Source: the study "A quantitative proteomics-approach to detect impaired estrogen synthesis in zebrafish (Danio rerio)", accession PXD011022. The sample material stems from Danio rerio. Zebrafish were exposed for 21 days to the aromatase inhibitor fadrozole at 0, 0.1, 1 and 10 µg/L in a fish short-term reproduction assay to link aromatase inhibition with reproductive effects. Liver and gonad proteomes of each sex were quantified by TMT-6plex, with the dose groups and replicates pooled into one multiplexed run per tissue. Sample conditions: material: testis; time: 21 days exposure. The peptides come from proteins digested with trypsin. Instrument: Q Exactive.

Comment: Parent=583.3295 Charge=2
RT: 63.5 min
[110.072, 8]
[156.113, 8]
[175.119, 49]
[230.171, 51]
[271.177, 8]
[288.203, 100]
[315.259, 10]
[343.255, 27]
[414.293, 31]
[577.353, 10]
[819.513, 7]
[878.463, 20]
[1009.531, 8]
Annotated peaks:
  175.119 y(1)
  288.203 y(2)
  343.255 b(1)
  414.293 b(2)
  577.353 b(3)
  878.463 b(5)
  271.177 y(2)-NH3
  315.259 a(1)
  230.171 tag ion
Rank 1: [TMT6plex]-LAYWDIR
Estimated probability: 0.99
Bonds covered: 5 of 6 | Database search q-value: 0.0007 | Precursor neutral mass: 1164.644 Da | Order not shown by the fragments: W4-D5